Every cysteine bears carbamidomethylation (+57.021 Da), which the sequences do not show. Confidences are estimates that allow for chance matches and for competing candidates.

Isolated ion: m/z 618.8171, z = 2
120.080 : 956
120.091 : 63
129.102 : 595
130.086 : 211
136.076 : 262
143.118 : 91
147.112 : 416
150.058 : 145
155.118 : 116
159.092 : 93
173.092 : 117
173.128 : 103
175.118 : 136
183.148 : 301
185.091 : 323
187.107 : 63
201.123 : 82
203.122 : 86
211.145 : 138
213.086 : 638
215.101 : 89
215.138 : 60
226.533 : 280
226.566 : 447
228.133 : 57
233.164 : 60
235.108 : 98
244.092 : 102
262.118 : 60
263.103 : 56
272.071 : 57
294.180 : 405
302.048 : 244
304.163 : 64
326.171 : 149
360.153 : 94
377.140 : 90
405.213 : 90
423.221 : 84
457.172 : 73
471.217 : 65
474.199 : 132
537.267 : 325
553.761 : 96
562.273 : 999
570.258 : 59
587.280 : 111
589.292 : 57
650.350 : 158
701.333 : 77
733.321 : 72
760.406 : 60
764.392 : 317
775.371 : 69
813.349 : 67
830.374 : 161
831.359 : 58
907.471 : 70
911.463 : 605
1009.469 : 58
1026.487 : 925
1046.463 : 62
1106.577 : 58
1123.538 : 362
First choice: LPDFNINEFK, secure, 99%
Modifications: none
Monoisotopic mass: 1235.6186 Da
Mass error: +0.8 ppm
Cleavages seen: 9 of 9
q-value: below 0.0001
Organism: Fervidobacterium pennivorans
Precursor neutral mass: 1235.620 Da
Order not fixed by the main ion series: none
Peak assignments: immonium F 120.080, y1-H2O 129.102, y1-NH3 130.086, y1 147.112, a2 183.148, int. PD-CO 185.091, b2 211.145, int. PD 213.086, int. NI 228.133, int. DF-CO 235.108, int. NE 244.092, int. FN 262.118, int. DF 263.103, y2 294.180, b3 326.171, int. PDF 360.153, y3-H2O 405.213, y3 423.221, int. NINE 471.217, int. PDFN 474.199, y4 537.267, y9-NH3^2 553.761, y9^2 562.273, b5-NH3 570.258, b5 587.280, y5 650.350, y6 764.392, y7 911.463, y8-NH3 1009.469, y8 1026.487, y9 1123.538

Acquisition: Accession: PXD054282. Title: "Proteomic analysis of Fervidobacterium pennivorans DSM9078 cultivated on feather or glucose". Material from Fervidobacterium pennivorans DSM 9078 was analysed. Sample details: strain: DSM 9078; genome: CP003260. The proteins underwent trypsin digestion. Spectra from Orbitrap Exploris 480.